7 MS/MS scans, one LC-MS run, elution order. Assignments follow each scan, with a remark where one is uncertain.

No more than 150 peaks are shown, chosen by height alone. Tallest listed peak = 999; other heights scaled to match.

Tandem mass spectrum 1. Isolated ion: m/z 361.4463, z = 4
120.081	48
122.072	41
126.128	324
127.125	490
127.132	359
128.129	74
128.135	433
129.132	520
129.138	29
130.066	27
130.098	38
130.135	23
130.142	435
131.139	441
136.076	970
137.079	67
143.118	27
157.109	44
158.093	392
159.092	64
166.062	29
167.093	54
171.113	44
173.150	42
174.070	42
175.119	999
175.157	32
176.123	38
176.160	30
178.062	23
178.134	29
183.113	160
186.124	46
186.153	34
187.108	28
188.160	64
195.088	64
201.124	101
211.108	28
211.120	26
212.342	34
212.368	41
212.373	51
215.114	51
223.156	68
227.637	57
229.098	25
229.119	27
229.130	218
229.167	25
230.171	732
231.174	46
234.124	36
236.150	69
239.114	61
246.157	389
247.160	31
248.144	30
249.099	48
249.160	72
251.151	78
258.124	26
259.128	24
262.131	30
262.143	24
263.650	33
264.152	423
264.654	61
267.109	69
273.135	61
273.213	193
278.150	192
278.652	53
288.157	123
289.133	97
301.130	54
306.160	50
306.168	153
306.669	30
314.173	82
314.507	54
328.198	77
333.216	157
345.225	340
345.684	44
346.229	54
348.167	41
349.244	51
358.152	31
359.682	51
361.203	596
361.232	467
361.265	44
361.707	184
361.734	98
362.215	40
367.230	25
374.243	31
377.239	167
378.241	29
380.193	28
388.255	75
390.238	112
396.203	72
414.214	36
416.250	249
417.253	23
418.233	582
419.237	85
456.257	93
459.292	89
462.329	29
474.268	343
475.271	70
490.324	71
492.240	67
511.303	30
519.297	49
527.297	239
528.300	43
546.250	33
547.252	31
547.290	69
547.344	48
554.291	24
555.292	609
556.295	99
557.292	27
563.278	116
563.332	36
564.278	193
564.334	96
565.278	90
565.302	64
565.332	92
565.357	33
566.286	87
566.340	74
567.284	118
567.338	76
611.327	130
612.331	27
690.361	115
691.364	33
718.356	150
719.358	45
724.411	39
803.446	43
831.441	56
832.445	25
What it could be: no confident match

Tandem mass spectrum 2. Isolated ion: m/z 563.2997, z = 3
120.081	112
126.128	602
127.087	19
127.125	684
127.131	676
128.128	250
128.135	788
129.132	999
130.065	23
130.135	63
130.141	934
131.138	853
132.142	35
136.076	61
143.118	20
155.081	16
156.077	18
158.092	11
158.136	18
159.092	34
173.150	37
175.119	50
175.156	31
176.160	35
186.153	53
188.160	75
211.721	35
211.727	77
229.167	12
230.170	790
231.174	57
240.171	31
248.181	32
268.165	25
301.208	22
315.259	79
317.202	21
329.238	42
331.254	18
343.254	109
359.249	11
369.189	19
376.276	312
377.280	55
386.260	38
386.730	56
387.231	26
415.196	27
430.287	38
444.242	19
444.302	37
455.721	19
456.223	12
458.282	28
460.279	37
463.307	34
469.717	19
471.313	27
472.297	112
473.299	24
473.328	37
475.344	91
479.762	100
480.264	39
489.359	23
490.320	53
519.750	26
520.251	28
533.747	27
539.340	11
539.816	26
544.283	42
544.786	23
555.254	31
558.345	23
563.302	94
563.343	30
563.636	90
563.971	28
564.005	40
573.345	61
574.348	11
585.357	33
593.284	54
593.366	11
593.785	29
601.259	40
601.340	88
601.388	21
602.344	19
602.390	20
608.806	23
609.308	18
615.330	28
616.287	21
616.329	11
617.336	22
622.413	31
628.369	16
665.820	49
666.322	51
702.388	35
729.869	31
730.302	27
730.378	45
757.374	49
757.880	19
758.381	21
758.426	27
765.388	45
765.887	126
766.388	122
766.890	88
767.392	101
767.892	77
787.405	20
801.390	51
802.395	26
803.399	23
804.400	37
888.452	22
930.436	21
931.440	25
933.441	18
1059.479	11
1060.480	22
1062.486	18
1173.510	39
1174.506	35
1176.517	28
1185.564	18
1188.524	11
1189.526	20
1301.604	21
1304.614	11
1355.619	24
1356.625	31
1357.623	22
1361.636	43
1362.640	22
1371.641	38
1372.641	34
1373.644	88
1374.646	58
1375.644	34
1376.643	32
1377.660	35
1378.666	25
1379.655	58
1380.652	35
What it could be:
* (+229.16)-LEEEGEQFVK(+229.16) plus a sodium ion in place of a proton (+21.982 Da), site not determined [very likely]
Assignments: reporter ion 129.132 | reporter ion 130.141 | reporter ion 131.138 | tag ion 230.170 | reporter ion 128.135 | reporter ion 127.125 | reporter ion 127.131 | reporter ion 126.128 | y1 376.276 | reporter ion 128.128 | b2 472.297 | immonium F 120.081 | b1 343.254 | y6(2+) 479.762 | precursor(3+) 563.302 | y2 475.344 | precursor(3+) 13C 563.636 | b3 601.340 | a1 315.259 | reporter ion 130.135 | a3 573.345 | tag ion 13C 231.174 | y1 13C 377.280 | b4 730.378 | y7(2+) 544.283 | y6(2+) 13C 480.264 | a2 444.302 | a4 702.388 | reporter ion 13C 132.142 | y3 622.413 | precursor(3+) 13C2 563.971 | b2 13C 473.299 | y8(2+) 608.806 | y7(2+) 13C 544.786 | b5 787.405 | b3 13C 602.344 | y8(2+) 13C 609.308 | a3 13C 574.348 | y1-17 359.249

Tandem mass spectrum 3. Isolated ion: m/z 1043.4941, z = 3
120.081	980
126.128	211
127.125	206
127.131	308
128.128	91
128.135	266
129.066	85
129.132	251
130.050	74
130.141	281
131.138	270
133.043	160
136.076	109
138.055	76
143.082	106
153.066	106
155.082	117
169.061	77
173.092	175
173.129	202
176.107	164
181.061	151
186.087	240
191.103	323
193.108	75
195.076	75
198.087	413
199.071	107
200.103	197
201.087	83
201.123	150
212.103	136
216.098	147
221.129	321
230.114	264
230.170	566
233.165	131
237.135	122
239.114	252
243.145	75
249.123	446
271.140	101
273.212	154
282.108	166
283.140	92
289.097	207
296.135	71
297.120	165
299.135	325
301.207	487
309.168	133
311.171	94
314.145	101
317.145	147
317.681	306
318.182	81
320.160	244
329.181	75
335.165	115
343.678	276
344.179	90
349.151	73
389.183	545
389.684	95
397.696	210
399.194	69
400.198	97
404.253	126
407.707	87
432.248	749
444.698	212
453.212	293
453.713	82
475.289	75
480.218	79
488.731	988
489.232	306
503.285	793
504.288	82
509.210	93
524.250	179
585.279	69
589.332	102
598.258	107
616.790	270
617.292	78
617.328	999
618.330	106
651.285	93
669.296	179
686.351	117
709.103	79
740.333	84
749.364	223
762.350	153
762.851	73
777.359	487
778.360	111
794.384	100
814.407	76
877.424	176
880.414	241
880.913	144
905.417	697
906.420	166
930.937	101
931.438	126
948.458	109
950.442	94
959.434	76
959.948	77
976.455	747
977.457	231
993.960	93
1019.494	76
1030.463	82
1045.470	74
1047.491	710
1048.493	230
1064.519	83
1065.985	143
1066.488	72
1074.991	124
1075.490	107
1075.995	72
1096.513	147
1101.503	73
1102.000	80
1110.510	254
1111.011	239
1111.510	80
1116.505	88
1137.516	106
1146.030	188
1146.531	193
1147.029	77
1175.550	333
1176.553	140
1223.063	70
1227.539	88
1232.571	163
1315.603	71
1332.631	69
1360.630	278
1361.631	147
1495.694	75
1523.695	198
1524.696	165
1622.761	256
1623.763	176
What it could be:
* (+229.16)-AMANC(+57.02)QAAQGQYVHTGSSGAAATQSLFTA [near certain]
Molecular formula: C128[13C]4H207N38[15N]O45S2
Backbone bonds with an ion: 19 of 28
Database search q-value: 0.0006
Specificity: one end was not made by the enzyme
Assignments: b4 617.328 | immonium F 120.081 | b3 503.285 | b2 432.248 | b7 976.455 | b8 1047.491 | b6 905.417 | tag ion 230.170 | b1 301.207 | b5 777.359 | int FT 249.123 | int QS-18 198.087 | b9 1175.550 | int TQS-18 299.135 | y2 191.103 | int FT-28 221.129 | reporter ion 127.131 | reporter ion 130.141 | b11 1360.630 | reporter ion 131.138 | reporter ion 128.135 | int TQ 230.114 | b13 1622.761 | b20(2+) 1110.510 | int HT 239.114 | reporter ion 129.132 | y3-18 320.160 | b14(2+) 880.414 | int AN 186.087 | b20(2+) 13C 1111.011 | b7 13C 977.457 | b8 13C 1048.493 | a5 749.364 | reporter ion 126.128 | int C(+57.02)Q 289.097 | reporter ion 127.125 | int SL-28 173.129 | b12 1523.695 | int QA 200.103 | b21(2+) 13C 1146.531 | b21(2+) 1146.030 | a6 877.424 | b13 13C 1623.763 | y2-18 173.092 | b6 13C 906.420 | b12 13C 1524.696 | b10 1232.571 | immonium C(cam) 133.043 | a1 273.212 | int SL 201.123 | int TQS 317.145 | int QS 216.098 | b11 13C 1361.631 | b14(2+) 13C 880.913 | b19-18(2+) 1065.985 | b9 13C 1176.553 | int TQ-18 212.103 | a2 404.253 | b15(2+) 13C 931.438 | b19(2+) 1074.991 | int VH 237.135 | b5 13C 778.360 | immonium Y 136.076 | a7 948.458 | b19(2+) 13C 1075.490 | b4 13C 618.330 | b21-17(2+) 1137.516 | int AA 143.082 | a4 589.332 | int QGQ 314.145 | b15(2+) 930.937 | int QAA 271.140 | int YVH 400.198 | b16-18(2+) 950.442 | int QSL-18 311.171 | b17-18(2+) 993.960 | reporter ion 128.128 | int GA 129.066 | b8-17 1030.463 | b3 13C 504.288 | b20-18(2+) 13C 1102.000 | b20(2+) 13C2 1111.510 | b21(2+) 13C2 1147.029 | a8 1019.494 | int QSL 329.181 | a12 1495.694 | a3 475.289 | b20-18(2+) 1101.503 | int GQY 349.151 | b19-18(2+) 13C 1066.488 | b19(2+) 13C2 1075.995 | int HTG 296.135 | b23-18(2+) 1223.063 | a11 1332.631

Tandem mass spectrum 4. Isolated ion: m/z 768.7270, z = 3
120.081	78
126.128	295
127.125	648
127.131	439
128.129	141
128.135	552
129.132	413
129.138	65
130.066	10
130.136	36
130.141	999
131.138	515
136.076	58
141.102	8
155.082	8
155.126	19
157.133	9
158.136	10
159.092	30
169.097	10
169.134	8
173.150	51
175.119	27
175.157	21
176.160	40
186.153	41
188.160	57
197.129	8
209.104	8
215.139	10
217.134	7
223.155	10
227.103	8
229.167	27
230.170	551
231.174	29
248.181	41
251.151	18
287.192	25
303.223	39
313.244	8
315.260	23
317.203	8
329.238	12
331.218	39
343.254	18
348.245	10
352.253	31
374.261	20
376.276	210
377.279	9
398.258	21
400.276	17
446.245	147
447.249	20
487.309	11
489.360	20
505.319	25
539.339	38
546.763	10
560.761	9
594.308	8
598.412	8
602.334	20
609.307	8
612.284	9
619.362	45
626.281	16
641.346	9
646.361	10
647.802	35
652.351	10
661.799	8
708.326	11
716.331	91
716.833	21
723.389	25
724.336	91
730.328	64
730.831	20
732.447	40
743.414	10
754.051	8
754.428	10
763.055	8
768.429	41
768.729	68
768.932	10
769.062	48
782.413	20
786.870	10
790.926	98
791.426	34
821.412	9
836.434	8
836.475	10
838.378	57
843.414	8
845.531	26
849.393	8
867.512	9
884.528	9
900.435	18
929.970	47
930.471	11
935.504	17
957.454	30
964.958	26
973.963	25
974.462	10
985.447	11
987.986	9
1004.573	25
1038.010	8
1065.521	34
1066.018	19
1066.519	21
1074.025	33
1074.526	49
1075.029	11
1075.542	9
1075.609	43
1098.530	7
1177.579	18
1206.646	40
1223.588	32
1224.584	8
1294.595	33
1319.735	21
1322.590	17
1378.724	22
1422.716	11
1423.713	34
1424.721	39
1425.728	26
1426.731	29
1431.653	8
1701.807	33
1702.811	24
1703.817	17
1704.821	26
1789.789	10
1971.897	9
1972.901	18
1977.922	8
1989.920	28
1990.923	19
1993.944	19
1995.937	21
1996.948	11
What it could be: not identified

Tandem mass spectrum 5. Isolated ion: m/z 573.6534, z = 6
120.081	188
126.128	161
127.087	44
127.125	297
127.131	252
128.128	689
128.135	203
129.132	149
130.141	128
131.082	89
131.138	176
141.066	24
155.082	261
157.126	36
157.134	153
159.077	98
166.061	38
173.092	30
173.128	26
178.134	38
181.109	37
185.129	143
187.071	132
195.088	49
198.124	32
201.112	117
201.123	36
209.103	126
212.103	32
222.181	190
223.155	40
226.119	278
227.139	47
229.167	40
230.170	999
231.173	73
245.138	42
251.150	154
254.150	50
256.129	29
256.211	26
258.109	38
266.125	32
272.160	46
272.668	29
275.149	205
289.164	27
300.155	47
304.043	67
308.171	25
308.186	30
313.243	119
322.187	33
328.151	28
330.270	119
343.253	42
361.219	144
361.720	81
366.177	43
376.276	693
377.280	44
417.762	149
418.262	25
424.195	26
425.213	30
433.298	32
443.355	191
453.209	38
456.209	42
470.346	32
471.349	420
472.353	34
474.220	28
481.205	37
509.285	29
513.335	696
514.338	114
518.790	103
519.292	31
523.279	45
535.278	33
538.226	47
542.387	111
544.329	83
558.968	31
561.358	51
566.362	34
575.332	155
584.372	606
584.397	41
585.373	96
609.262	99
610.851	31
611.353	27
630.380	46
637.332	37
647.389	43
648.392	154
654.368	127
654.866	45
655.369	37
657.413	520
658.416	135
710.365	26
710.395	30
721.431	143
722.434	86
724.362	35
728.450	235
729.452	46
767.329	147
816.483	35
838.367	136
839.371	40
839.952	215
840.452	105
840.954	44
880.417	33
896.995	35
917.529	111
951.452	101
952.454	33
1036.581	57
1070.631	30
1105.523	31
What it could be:
* (+229.16)-KIADALASAAGHLDDLPGALSALSDLHAHK(+229.16) [likely]
* K(+229.16)IADALASAAGHLDDLPGALSALSDLHAHK(+229.16) [long shot]
* IK(+229.16)ADALASAAGHLDDLPGALSALSDLHAHK(+229.16) [long shot]
Assignments (top candidate): tag ion 230.170 | y2 513.335 | y1 376.276 | reporter ion 128.128 | y3 584.372 | b4 657.413 | b2 471.349 | reporter ion 127.125 | int PGA 226.119 | int PG 155.082 | reporter ion 127.131 | b5 728.450 | b15(2+) 839.952 | reporter ion 128.135 | a2 443.355 | reporter ion 131.138 | reporter ion 126.128 | y8(2+) 575.332 | int HL 251.150 | int IA-28 157.134 | reporter ion 129.132 | y5(2+) 417.762 | y4(2+) 361.219 | int IA 185.129 | y4 721.431 | b4 13C 658.416 | int AD 187.071 | reporter ion 130.141 | y10(2+) 654.368 | int HA 209.103 | a1 330.270 | y2 13C 514.338 | b3 542.387 | b15(2+) 13C 840.452 | y7(2+) 518.790 | int AS 159.077 | y3 13C 585.373 | int AS-28 131.082 | y4 13C 722.434 | y4(2+) 13C 361.720 | tag ion 13C 231.173 | y7 1036.581 | int LAS-18 254.150 | int GH 195.088 | int IAD 300.155 | int LAS 272.160 | b5 13C 729.452 | y10(2+) 13C 654.866 | b15(2+) 13C2 840.954 | int PG-28 127.087 | y1 13C 377.280 | int HLD 366.177 | int HL-28 223.155 | int SDLH 453.209 | int ADA 258.109 | y10(2+) 13C2 655.369 | int HA-28 181.109 | int HLDD 481.205 | int LS 201.123 | y3-18 566.362 | b2 13C 472.353 | int LHA 322.187 | int AGH 266.125 | y9(2+) 610.851 | y7(2+) 13C 519.292 | b9 1070.631 | y9(2+) 13C 611.353 | int LS-28 173.128 | y5(2+) 13C 418.262 | int GHL 308.171 | int AS-18 141.066

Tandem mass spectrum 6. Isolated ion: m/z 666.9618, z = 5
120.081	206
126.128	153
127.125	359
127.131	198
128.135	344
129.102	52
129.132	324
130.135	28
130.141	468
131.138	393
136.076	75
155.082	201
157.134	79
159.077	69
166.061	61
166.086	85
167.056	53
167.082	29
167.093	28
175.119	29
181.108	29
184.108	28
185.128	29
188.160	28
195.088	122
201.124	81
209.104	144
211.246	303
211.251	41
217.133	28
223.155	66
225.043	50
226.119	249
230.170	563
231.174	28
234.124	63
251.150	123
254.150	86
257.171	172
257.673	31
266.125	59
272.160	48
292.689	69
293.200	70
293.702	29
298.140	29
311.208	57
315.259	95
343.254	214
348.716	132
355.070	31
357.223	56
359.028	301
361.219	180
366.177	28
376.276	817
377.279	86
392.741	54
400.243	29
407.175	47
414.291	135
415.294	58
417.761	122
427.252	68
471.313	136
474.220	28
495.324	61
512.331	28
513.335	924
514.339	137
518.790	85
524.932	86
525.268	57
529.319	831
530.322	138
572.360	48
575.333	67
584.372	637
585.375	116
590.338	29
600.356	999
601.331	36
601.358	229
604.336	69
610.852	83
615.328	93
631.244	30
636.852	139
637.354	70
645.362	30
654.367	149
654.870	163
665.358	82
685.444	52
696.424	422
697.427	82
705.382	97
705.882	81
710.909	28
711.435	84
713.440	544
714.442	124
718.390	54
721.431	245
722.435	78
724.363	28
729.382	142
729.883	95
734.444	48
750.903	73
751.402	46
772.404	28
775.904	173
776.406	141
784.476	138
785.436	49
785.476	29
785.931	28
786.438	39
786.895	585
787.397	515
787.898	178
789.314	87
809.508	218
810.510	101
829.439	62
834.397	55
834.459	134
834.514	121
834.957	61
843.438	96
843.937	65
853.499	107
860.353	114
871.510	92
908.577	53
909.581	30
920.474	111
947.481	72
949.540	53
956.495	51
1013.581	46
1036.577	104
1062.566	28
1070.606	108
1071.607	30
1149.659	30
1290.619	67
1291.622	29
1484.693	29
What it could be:
* (+229.16)-IADALASAAGHLDDLPGALSALSDLHAHK(+229.16), carrying a sodium ion in place of a proton (+21.982 Da) at an undetermined site [very likely]
Assignments: b4 600.356 | y2 513.335 | b3 529.319 | y1 376.276 | y3 584.372 | b14(2+) 786.895 | tag ion 230.170 | b5 713.440 | b14(2+) 13C 787.397 | reporter ion 130.141 | reporter ion 131.138 | reporter ion 127.125 | reporter ion 128.135 | reporter ion 129.132 | int PGA 226.119 | y4 721.431 | b4 13C 601.358 | b1 343.254 | int PG 155.082 | reporter ion 127.131 | y4(2+) 361.219 | b14(2+) 13C2 787.898 | y2(2+) 257.171 | y10(2+) 13C 654.870 | reporter ion 126.128 | y10(2+) 654.367 | int HA 209.104 | b13(2+) 729.382 | b3 13C 530.322 | b6 784.476 | y2 13C 514.339 | b2 414.291 | b5 13C 714.442 | int HL 251.150 | y5(2+) 417.761 | int GH 195.088 | y5 834.514 | y3 13C 585.375 | b17(2+) 920.474 | b10 1070.606 | b7-18 853.499 | y7 1036.577 | b15(2+) 843.438 | a1 315.259 | b13(2+) 13C 729.883 | b7 871.510 | int LAS-18 254.150 | y1 13C 377.279 | y7(2+) 518.790 | y9(2+) 610.852 | int LS 201.124 | int AL-28 157.134 | y4 13C 722.435 | int AS 159.077 | b11(2+) 604.336 | y3(2+) 292.689 | y8(2+) 575.333 | int HL-28 223.155 | b15(2+) 13C 843.937 | y2-18 495.324 | int AGH 266.125 | b2 13C 415.294 | y6 949.540 | a5 685.444 | int LAS 272.160 | a4 572.360 | b9 1013.581 | y2(2+) 13C 257.673 | b10 13C 1071.607 | y8 1149.659 | y10-18(2+) 645.362 | int HA-28 181.108 | int AL 185.128 | b6 13C 785.476 | reporter ion 130.135 | int GH-28 167.093 | tag ion 13C 231.174 | int DLH 366.177 | y18(2+) 1062.566 | y11(2+) 710.909

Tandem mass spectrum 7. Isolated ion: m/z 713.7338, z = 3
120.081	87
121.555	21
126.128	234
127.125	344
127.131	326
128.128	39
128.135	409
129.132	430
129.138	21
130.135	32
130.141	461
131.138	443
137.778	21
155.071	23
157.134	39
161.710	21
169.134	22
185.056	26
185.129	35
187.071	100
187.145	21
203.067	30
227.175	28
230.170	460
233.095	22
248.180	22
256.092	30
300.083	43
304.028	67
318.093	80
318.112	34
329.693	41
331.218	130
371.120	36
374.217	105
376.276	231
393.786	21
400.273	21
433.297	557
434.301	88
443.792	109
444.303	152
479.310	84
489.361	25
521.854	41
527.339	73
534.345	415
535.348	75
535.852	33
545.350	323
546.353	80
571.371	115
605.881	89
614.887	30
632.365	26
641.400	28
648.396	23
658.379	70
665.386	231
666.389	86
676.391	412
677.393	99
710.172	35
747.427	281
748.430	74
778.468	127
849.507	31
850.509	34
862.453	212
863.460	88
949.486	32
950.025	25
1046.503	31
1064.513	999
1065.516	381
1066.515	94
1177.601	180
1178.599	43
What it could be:
* (+229.16)-TITMADSDLLALMTGK(+229.16) [near certain]
Molecular formula: C87[13C]8H165N19[15N]2O29S2
Backbone bonds with an ion: 15 of 15
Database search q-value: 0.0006
Specificity: one end was not made by the enzyme
Assignments: b8 1064.513 | y2 433.297 | reporter ion 130.141 | tag ion 230.170 | reporter ion 131.138 | reporter ion 129.132 | y3 534.345 | b4 676.391 | reporter ion 128.135 | b8 13C 1065.516 | reporter ion 127.125 | reporter ion 127.131 | b3 545.350 | b5 747.427 | reporter ion 126.128 | y1 376.276 | y4 665.386 | b6 862.453 | b9 1177.601 | b2 444.303 | b1 331.218 | y5 778.468 | int AD 187.071 | b4 13C 677.393 | b8 13C2 1066.515 | b6 13C 863.460 | y2 13C 434.301 | y4 13C 666.389 | int DSD 318.093 | b3 13C 546.353 | y3 13C 535.348 | b5 13C 748.430 | b3-18 527.339 | b4-18 658.379 | int DSD-18 300.083 | b9 13C 1178.599 | reporter ion 128.128 | int LA-28 157.134 | int LA 185.129 | int MAD 318.112 | reporter ion 130.135 | b7 949.486 | b8-18 1046.503 | y6 849.507 | int DS 203.067 | int LL 227.175 | int DS-18 185.056 | a4 648.396 | int TM 233.095 | reporter ion 129.138

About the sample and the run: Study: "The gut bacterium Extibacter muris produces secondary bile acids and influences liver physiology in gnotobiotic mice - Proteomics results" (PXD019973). The sample under study is from Mus musculus. Experimental condition: material: liver. Digestion protease: trypsin. Spectra from Q Exactive HF.